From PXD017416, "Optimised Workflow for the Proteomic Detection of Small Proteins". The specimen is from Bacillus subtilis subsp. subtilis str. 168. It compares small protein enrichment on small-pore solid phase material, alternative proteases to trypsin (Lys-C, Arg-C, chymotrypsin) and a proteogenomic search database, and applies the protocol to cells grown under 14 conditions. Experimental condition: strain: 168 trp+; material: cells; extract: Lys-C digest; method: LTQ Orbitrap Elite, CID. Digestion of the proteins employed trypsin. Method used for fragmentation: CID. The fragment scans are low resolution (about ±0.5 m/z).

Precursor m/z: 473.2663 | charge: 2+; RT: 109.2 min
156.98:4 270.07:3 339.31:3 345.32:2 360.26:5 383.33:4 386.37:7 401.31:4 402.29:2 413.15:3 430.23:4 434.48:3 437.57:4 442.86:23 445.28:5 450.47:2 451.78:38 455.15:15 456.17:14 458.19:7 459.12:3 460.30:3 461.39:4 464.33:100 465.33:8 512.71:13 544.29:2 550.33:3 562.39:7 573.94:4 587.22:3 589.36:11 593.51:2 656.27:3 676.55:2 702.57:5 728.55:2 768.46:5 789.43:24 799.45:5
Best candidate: [Carbamyl]-LSLEELAK
Reliability: good, 85%
Mods: carbamylation on the N-terminus
Chemical formula: C41H72N10O15
Monoisotopic mass: 944.5179 Da
Mass error: +0.2 ppm
Backbone bonds with an ion: 6 of 7
From protein: Cephalosporin-C deacetylase (cah, P94388)
Residues: 30-37
Observed mass: 944.518 Da
Order not fixed by the main ion series: E5-L6
Explained peaks: 460.30 -> y4 | 589.36 -> y5 | 702.57 -> y6 | 789.43 -> y7 | 156.98 -> b1 | 728.55 -> b6 | 799.45 -> b7 | 339.31 -> b3-H2O | 464.33 -> prec-H2O++